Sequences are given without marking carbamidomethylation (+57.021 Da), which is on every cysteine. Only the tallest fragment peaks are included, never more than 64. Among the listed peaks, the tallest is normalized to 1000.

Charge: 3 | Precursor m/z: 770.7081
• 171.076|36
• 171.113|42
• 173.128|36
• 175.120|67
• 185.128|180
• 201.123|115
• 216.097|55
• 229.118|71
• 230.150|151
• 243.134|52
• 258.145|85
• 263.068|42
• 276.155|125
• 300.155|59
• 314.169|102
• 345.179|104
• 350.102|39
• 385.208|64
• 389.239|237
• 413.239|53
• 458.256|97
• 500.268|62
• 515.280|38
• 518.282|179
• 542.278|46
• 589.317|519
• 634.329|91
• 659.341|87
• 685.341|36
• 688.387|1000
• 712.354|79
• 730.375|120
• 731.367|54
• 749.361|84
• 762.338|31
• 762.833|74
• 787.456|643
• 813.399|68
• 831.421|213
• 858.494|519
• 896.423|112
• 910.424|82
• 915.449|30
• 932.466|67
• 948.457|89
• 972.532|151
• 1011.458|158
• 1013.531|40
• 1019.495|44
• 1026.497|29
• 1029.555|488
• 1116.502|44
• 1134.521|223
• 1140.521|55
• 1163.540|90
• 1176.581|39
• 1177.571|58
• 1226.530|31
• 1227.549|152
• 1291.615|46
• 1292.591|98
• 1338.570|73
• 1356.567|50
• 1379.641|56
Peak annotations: 276.16 y2 | 389.24 y3 | 518.28 y4 | 589.32 y5 | 688.39 y6 | 787.46 y7 | 858.49 y8 | 972.53 y9 | 1029.56 y10 | 1176.58 y11 | 1291.62 y12 | 230.15 b2 | 345.18 b3 | 458.26 b4 | 515.28 b5 | 258.15 b5²⁺ | 659.34 b7 | 730.38 b8 | 831.42 b9 | 932.47 b10 | 1019.50 b11 | 1134.52 b12 | 1338.57 b14 | 762.34 b16²⁺ | 500.27 y4-H2O | 712.35 b8-H2O | 813.40 b9-H2O | 915.45 b10-NH3 | 1116.50 b12-H2O | 171.11 internal LG | 201.12 internal DL-CO | 216.10 internal GSA | 229.12 internal DL | 243.13 internal EL | 263.07 internal DM[+15.9949] | 300.16 internal VAE | 350.10 internal SDM[+15.9949] | 413.24 internal VAEL
Candidate: TKDLGGSATTSDM[+15.9949]GNAVVAELEK
Chance of being right: 99%
Mods: oxidation on M13
Formula: C94H160N26O39S
Calculated monoisotopic mass: 2309.1057 Da
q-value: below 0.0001
Protein: 3-isopropylmalate dehydrogenase (LEU1, Q6TWC4)
Position in protein: 342-364
Species: Sordaria macrospora
Order taken from the database: T1-K2, G6-S7, E22-K23
Probably co-isolated: AIESQDFDGAM[+15.9949]ALR, charge 2, m/z 770.36; its peaks: 175.12 y1 | 185.13 b2 | 314.17 b3 | 634.33 y6 | 749.36 y7 | 896.42 y8 | 1011.46 y9

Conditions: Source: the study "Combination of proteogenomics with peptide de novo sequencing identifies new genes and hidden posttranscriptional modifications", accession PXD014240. The sample material stems from Sordaria macrospora. Recorded for this sample: strain: R19027 (wild type); genotype: wild type; genome: PRJNA391581; material: mycelium; time: 7 days; medium: BMM liquid medium; method: trypsin digestion, pH 8. Proteins were cut into peptides with trypsin.